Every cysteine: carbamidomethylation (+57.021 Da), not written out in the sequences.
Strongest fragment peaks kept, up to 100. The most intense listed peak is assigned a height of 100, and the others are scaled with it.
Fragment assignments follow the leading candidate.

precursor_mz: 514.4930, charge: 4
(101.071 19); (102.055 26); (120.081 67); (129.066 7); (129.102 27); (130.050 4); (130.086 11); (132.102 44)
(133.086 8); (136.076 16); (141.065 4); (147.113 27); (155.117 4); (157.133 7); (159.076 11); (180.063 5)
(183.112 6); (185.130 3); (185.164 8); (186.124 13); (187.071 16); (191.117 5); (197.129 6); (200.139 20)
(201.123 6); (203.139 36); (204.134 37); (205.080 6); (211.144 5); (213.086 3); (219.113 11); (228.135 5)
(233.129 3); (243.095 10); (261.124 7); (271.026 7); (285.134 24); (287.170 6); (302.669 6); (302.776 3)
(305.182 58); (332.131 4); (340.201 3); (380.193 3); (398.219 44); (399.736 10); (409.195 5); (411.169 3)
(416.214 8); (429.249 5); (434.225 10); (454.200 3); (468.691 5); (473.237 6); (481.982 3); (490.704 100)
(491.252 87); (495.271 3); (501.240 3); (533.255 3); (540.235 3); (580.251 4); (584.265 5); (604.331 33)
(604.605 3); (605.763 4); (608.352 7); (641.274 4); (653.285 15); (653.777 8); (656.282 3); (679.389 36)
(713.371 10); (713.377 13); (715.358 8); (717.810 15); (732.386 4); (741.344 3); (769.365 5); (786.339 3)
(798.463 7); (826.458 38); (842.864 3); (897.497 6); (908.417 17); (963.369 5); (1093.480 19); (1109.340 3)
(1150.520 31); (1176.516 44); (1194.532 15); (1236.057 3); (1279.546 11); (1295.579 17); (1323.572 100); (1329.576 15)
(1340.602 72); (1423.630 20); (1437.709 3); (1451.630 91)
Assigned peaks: 147.113 y1 | 204.134 y2 | 305.182 y3 | 434.225 y4 | 491.252 y5 | 604.331 y6 | 302.669 y6²⁺ | 732.386 y7 | 1329.576 y12 | 228.135 b2 | 1093.480 b9 | 1194.532 b10 | 1323.572 b11 | 1451.630 b12 | 129.102 y1-H2O | 130.086 y1-NH3 | 186.124 y2-H2O | 287.170 y3-H2O | 416.214 y4-H2O | 473.237 y5-H2O | 715.358 y7-NH3 | 605.763 y11-H2O²⁺ | 656.282 y12-H2O²⁺ | 963.369 b8-NH3 | 1176.516 b10-H2O | 200.139 a2 | 1295.579 a11 | 1423.630 a12 | 101.071 Q immonium | 102.055 E immonium
Candidates, best first:
- NLQQEITDLTEQLGETGK, carrying a calcium ion in place of two protons (+37.947 Da) at an undetermined site, highly likely
Species: Danio rerio
Observed mass: 2053.943 Da

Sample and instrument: Sample: Danio rerio. The sample: material: larval heads. Proteins were proteolysed with trypsin. Instrument | Q Exactive. Fragments with a clear isotope pattern were recalculated as singly charged ions.